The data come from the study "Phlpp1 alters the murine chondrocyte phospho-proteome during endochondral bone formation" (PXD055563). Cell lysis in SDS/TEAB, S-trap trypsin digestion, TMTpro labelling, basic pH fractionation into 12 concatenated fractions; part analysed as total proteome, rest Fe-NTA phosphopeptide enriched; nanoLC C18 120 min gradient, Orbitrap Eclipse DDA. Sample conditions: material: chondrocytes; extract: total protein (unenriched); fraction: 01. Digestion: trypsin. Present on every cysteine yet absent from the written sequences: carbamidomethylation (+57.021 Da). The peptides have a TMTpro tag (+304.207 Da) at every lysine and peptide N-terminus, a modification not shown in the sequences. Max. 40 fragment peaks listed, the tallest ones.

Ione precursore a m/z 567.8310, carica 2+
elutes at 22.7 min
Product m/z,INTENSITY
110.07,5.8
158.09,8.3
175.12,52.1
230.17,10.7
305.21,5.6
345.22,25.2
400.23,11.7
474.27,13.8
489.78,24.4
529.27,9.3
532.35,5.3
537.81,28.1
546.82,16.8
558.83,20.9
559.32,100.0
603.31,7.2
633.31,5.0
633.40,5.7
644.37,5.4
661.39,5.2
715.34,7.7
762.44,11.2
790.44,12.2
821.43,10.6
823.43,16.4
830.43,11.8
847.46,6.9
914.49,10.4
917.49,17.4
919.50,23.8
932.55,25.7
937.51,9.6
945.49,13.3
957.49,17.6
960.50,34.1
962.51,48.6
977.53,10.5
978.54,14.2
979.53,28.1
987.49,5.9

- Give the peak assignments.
    559.32 precursor-NH3²⁺
  175.12 y1
  345.22 y3
  558.83 precursor-H2O²⁺
  474.27 y4
  790.44 b4
  830.43 b5-NH3
  762.44 a4
  158.09 y1-NH3
  603.31 y5
  847.46 b5
  633.40 a3
  305.21 cleaved tag
  644.37 b3-NH3
  532.35 b2
  661.39 b3

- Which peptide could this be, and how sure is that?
  1. AREEGIR: 0.95

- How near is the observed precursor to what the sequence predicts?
  The theoretical value, m/z 567.8312, yields a relative error of -0.3 ppm.

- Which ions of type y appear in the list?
  y1, y3, y4 and y5.

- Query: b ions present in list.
  b2, b3, b4 and b5.

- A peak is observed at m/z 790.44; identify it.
  m/z 790.44 represents b4, namely the first 4 residues (AREE), charge 1+.